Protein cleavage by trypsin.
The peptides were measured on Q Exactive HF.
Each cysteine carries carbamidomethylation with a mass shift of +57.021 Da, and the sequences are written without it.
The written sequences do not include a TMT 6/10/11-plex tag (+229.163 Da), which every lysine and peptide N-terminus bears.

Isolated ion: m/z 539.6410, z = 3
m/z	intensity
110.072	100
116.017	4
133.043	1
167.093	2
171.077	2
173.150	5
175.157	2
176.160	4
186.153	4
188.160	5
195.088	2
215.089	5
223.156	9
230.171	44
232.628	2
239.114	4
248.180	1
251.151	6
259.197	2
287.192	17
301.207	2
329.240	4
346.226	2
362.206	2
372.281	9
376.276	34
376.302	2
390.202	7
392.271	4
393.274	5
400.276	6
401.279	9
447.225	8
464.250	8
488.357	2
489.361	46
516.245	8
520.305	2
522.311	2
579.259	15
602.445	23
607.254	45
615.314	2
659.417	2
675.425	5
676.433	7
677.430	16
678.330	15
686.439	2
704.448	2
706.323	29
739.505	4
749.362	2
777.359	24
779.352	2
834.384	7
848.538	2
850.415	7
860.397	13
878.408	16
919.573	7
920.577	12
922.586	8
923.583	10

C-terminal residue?
The residue is lysine (K).

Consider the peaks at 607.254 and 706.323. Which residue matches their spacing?
That is a gap of 99.069, so it matches valine (V) (residue mass 99.068).

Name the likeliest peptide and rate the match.
CGCVATHLLK, 99%

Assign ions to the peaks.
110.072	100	immonium H
116.017	4	unknown
133.043	1	immonium C(cam)
167.093	2	unknown
171.077	2	unknown
173.150	5	unknown
175.157	2	unknown
176.160	4	unknown
186.153	4	unknown
188.160	5	unknown
195.088	2	unknown
215.089	5	unknown
223.156	9	HL-CO internal
230.171	44	tag ion
232.628	2	unknown
239.114	4	TH internal
248.180	1	unknown
251.151	6	HL internal
259.197	2	unknown
287.192	17	unknown
301.207	2	unknown
329.240	4	unknown
346.226	2	unknown
362.206	2	a1
372.281	9	unknown
376.276	34	y1
376.302	2	unknown
390.202	7	b1
392.271	4	unknown
393.274	5	unknown
400.276	6	unknown
401.279	9	unknown
447.225	8	b2
464.250	8	unknown
488.357	2	unknown
489.361	46	y2
516.245	8	unknown
520.305	2	unknown
522.311	2	unknown
579.259	15	a3
602.445	23	y3
607.254	45	b3
615.314	2	unknown
659.417	2	unknown
675.425	5	unknown
676.433	7	unknown
677.430	16	unknown
678.330	15	a4
686.439	2	unknown
704.448	2	unknown
706.323	29	b4
739.505	4	y4
749.362	2	a5
777.359	24	b5
779.352	2	unknown
834.384	7	unknown
848.538	2	unknown
850.415	7	a6
860.397	13	b6-H2O
878.408	16	b6
919.573	7	unknown
920.577	12	unknown
922.586	8	unknown
923.583	10	unknown

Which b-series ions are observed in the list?
b1, b2, b3, b4, b5 and b6.

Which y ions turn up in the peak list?
y1, y2, y3 and y4.